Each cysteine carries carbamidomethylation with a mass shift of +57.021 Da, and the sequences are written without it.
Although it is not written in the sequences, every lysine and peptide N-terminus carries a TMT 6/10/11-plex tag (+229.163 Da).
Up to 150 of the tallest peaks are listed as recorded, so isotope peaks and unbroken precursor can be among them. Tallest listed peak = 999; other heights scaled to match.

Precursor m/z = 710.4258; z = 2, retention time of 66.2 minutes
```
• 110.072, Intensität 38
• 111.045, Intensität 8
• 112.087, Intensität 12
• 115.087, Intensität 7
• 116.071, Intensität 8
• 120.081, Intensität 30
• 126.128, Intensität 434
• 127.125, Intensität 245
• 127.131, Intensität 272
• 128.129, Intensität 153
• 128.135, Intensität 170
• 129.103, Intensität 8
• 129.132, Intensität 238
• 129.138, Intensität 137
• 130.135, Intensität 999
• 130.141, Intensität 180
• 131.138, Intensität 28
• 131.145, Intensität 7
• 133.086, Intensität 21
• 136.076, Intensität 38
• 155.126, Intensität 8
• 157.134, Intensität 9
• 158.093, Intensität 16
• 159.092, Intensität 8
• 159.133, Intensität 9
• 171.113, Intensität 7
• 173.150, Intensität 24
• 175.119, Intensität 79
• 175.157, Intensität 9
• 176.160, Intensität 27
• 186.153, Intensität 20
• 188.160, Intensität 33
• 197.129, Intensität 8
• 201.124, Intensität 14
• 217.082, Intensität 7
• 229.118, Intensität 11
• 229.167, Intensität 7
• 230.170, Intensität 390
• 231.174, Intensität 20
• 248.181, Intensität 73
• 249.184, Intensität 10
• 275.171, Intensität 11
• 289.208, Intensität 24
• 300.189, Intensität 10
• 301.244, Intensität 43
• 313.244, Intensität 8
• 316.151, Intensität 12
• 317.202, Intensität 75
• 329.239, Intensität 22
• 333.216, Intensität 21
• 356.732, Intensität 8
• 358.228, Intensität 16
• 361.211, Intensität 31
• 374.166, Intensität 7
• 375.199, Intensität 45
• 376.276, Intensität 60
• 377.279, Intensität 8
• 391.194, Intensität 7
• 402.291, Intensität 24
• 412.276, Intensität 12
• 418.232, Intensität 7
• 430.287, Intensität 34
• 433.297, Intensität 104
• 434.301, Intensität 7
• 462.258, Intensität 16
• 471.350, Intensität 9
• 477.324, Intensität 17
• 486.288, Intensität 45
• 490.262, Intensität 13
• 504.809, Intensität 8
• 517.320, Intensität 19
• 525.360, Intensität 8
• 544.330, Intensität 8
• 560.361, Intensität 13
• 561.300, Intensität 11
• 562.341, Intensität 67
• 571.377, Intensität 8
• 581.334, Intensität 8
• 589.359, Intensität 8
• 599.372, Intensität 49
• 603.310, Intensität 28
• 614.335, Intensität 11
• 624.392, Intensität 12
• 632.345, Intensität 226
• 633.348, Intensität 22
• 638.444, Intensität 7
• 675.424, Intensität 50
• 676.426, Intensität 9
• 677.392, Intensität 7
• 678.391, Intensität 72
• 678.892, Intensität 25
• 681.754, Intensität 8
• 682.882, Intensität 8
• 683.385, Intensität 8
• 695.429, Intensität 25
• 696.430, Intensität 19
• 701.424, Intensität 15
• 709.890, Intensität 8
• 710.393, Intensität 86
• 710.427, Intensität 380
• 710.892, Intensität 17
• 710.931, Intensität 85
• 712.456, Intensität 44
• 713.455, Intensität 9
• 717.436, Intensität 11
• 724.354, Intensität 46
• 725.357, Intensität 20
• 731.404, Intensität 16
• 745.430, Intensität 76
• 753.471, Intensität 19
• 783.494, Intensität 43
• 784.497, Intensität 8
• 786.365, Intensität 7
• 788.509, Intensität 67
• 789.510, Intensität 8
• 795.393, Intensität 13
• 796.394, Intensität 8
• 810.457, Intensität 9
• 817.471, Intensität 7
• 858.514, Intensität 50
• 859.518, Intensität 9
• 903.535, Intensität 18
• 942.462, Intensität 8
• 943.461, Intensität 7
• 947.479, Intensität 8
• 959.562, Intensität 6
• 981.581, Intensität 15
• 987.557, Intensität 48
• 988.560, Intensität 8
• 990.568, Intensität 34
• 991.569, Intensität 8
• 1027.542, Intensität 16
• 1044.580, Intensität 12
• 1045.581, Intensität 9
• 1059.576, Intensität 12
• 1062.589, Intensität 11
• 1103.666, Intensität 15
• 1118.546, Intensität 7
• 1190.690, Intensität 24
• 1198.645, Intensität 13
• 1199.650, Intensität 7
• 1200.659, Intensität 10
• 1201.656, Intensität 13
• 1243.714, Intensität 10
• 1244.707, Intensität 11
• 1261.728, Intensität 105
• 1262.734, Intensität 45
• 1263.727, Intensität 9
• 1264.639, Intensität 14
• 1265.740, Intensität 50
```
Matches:
#1 SLSDIIEGK (prob. 0.99)
PTMs: only the fixed ones | Calculated monoisotopic mass: 1418.8386 Da | Share of listed intensity explained: 71% | Measured neutral mass: 1418.837 Da | Order taken from the database: none
Interpreted peaks: 376.276 -> y1 | 433.297 -> y2 | 562.341 -> y3 | 675.424 -> y4 | 788.509 -> y5 | 903.535 -> y6 | 990.568 -> y7 | 317.202 -> b1 | 430.287 -> b2 | 517.320 -> b3 | 632.345 -> b4 | 745.430 -> b5 | 858.514 -> b6 | 987.557 -> b7 | 1044.580 -> b8 | 544.330 -> y3-H2O | 412.276 -> b2-H2O | 614.335 -> b4-H2O | 289.208 -> a1 | 402.291 -> a2 | 717.436 -> a5 | 959.562 -> a7 | 701.424 -> precursor-H2O++ | 710.427 -> precursor++ | 316.151 -> int. LSD | 230.170 -> tag ion | 126.128 -> tag reporter | 127.125 -> tag reporter | 127.131 -> tag reporter | 128.129 -> tag reporter | 128.135 -> tag reporter | 129.132 -> tag reporter | 129.138 -> tag reporter | 130.135 -> tag reporter | 130.141 -> tag reporter | 131.138 -> tag reporter | 131.145 -> tag reporter | 231.174 -> tag ion iso1 | 377.279 -> y1 iso1 | 434.301 -> y2 iso1 | 633.348 -> b4 iso1 | 676.426 -> y4 iso1 | 710.931 -> precursor++ iso1 | 789.510 -> y5 iso1 | 859.518 -> b6 iso1 | 988.560 -> b7 iso1 | 991.569 -> y7 iso1 | 1045.581 -> b8 iso1
Likely also present: QQLLAIDGNSEVAAVTDR, charge 3, m/z 710.39; its peaks: 175.119 -> y1 | 391.194 -> y3 | 486.288 -> b2 | 490.262 -> y4 | 561.300 -> y5 | 599.372 -> b3 | 712.456 -> b4 | 731.404 -> y7 | 783.494 -> b5 | 947.479 -> y9 | 1118.546 -> y11

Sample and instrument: This one is from Synechococcus elongatus PCC 7942 = FACHB-805. The sample: strain: PCC 7942; method: TMT labelling, nanoLC-MS/MS Q Exactive HF-X, HCD DDA; mixed conditions: uninduced, 2 h induced, 4 h induced degron system (3 replicates each). Proteins were proteolysed with trypsin.